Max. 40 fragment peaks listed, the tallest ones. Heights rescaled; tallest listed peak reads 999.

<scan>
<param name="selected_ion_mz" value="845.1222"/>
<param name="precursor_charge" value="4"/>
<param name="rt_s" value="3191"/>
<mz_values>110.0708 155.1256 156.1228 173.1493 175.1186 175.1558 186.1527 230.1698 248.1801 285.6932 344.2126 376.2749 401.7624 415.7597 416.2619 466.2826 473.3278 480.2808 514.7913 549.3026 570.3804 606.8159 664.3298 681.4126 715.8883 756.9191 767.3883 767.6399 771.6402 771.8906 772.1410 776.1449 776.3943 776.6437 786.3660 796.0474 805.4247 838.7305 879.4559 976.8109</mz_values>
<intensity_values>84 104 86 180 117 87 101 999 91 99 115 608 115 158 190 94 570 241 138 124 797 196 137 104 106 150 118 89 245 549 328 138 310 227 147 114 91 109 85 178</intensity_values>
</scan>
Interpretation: (tmt)-NK(tmt)EES(ph)S(ph)DDEDK(tmt)ES(ph)EEEPPK(tmt)
Posterior probability: 90%
Bond coverage: 6 of 18
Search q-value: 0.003
Observed mass: 3376.460 Da
Order not shown by the fragments: K2-E3, S5-E16
Peaks accounted for:
- tag ion, 230.1698
- y_3, 570.3804
- y_1, 376.2749
- y_2, 473.3278
- b_4²⁺, 480.2808
- b_3²⁺, 415.7597
- y_9-H3PO4²⁺, 756.9191
- b_5-H3PO4²⁺, 514.7913
- b_1, 344.2126
- y_4-H2O, 681.4126
- y_3²⁺, 285.6932

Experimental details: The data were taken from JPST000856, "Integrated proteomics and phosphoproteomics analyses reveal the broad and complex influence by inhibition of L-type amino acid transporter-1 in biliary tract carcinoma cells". Sample: Homo sapiens. Digestion of the proteins employed trypsin. Instrument = Q Exactive.